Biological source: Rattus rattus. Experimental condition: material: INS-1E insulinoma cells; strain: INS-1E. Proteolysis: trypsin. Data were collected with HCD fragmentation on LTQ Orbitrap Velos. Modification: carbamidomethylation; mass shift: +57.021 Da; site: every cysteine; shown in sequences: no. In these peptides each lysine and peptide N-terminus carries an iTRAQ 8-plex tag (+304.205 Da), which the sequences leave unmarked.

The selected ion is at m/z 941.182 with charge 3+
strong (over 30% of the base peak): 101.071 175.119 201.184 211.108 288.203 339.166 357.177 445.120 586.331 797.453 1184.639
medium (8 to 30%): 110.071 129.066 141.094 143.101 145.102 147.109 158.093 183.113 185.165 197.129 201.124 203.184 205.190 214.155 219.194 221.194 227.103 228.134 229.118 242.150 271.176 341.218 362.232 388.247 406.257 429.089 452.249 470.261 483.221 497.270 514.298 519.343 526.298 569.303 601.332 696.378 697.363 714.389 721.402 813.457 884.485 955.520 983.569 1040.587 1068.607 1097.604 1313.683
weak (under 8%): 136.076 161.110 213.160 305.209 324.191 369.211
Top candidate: TLSDVEDQKELASPVSPELR - confident, 99%
Mods: only the fixed ones
Formula: C108[13C]14H205N31[15N]2O42
Bond coverage: 11 of 19
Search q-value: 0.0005
Measured neutral mass: 2820.524 Da
Residues the ladder does not order: S3-D4, V5-E10, P14-V15, P17-E18
Fragment ions: 101.07 immonium Q; 158.09 y1-NH3; 175.12 y1; 271.18 y2-NH3; 288.20 y2; 305.21 tag ion; 369.21 int. LASP; 406.26 b1; 497.27 y4-NH3; 514.30 y4; 519.34 b2; 526.30 y10-NH3 2+; 601.33 y5; 721.40 b4; 797.45 y7; 884.49 y8; 955.52 y9; 1068.61 y10